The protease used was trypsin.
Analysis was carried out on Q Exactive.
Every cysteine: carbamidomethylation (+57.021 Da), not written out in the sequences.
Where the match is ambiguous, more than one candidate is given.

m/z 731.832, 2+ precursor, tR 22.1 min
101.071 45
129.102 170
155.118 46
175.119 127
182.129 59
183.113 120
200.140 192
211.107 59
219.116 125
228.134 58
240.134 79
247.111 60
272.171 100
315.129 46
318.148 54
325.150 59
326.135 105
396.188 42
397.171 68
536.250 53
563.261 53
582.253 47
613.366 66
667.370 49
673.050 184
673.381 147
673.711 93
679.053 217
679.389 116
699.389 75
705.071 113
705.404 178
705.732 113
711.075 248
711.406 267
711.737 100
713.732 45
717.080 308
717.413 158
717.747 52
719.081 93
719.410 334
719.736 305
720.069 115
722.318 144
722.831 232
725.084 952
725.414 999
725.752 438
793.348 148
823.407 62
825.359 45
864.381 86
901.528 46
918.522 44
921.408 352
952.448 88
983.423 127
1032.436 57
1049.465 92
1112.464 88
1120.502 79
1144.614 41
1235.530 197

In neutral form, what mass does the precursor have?
1461.649 Da, where the mass equals 2 times (m/z − 1.00728).

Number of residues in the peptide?
The peptide has 14 residues.

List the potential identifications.
QVDAQGAAGEEMTR, secure, 99%

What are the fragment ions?
101.071  a1
175.119  y1
200.140  a2
211.107  b2-NH3
228.134  b2
315.129  DAQ internal
325.150  b3-H2O
326.135  b3-NH3
396.188  b4-H2O
397.171  y7++
536.250  y4
582.253  b6-NH3
722.318  y6
722.831  precursor-H2O++
793.348  y7
864.381  y8
921.408  y9
1032.436  y10-NH3
1049.465  y10
1120.502  y11
1235.530  y12

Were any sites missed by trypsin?
No missed sites.